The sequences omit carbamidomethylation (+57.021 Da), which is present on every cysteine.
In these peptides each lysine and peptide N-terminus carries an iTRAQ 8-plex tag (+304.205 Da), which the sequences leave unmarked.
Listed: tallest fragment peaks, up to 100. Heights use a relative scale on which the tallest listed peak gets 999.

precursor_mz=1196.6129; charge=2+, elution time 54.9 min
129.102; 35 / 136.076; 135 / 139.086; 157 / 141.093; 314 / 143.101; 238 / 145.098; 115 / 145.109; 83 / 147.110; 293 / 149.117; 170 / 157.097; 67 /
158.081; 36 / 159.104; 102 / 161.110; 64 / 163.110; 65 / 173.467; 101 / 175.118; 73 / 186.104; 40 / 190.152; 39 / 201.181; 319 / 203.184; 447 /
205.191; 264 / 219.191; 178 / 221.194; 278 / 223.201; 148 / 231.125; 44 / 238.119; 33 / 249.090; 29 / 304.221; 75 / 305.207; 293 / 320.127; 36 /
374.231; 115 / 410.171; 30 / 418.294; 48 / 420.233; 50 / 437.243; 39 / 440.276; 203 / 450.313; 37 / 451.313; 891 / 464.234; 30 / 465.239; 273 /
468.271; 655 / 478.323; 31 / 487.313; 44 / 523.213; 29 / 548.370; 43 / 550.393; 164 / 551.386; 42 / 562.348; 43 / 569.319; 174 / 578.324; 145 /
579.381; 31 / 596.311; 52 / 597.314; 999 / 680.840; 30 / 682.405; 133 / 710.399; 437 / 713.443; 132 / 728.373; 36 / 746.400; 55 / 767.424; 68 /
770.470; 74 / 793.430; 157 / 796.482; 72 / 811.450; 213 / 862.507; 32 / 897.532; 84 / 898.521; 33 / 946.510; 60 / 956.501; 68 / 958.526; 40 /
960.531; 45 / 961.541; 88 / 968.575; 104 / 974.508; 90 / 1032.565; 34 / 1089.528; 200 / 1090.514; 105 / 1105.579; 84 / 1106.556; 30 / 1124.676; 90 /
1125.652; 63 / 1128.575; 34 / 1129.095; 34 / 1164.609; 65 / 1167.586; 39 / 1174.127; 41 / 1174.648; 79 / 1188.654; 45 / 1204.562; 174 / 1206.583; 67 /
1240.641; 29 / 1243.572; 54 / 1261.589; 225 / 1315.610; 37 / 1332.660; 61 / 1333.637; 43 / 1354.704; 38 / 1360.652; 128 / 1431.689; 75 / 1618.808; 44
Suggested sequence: YEITYDDGVATM(ox)YVK [0.99]
Chemical formula: C94[13C]14H166N22[15N]2O34S; Calculated monoisotopic mass: 2391.2129 Da; Error: -0.7 ppm; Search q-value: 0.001; Stretches of unproven order: T11-M12
Explained peaks:
mz,ion
129.102,internal GV-CO
136.076,imm. Y
157.097,internal GV
249.090,internal TM(ox)
320.127,internal ATM(ox)
410.171,internal M(ox)YV
440.276,a1+
451.313,y1+
468.271,b1+
550.393,y2+
569.319,a2+
597.314,b2+
682.405,a3+
710.399,b3+
713.443,y3+
793.430,b4-H2O+
796.482,y4-CH4SO+
811.450,b4+
897.532,y5-CH4SO+
946.510,a5+
956.501,b5-H2O+
961.541,y5+
974.508,b5+
1032.565,y6+
1089.528,b6+
1164.609,precursor-CH4SO++
1188.654,y8+
1204.562,b7+
1243.572,b8-H2O+
1261.589,b8+
1332.660,a9+
1354.704,y10-CH4SO+
1360.652,b9+
1431.689,b10+
1618.808,y12-CH4SO+

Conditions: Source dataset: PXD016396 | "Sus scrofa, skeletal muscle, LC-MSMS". The sample under study is from Sus scrofa domesticus. Digest: trypsin. Spectra were recorded on Orbitrap Fusion using HCD fragmentation.